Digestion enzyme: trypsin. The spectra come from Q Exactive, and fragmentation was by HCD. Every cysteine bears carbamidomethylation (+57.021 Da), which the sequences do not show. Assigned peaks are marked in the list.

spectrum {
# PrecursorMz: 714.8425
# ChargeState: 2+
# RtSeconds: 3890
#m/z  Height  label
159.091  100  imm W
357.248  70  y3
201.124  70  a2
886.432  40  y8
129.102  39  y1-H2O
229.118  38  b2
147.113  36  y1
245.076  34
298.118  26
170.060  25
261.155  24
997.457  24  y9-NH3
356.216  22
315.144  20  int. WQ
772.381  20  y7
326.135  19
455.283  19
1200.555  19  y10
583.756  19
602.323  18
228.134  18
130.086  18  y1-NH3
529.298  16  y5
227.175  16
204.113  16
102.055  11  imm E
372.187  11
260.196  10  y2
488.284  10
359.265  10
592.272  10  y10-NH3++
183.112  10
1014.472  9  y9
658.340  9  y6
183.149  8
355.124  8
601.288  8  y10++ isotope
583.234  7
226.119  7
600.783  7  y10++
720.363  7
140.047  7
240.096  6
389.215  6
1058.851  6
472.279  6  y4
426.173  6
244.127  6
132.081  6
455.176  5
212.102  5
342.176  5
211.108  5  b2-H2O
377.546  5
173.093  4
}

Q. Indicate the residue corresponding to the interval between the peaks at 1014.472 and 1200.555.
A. For a gap of 186.083, the match is tryptophan (W), with residue mass 186.079.

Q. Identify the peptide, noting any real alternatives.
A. VEWQNNEGDPIK
Confidence: 0.99
Lower-ranked matches: none found

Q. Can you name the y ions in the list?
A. y1, y2, y3, y4, y5, y6, y7, y8, y9 and y10.

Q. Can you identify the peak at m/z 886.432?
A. What appears at m/z 886.432 is y8, namely the last 8 residues (NNEGDPIK), charge 1+.

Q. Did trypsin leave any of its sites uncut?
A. Zero.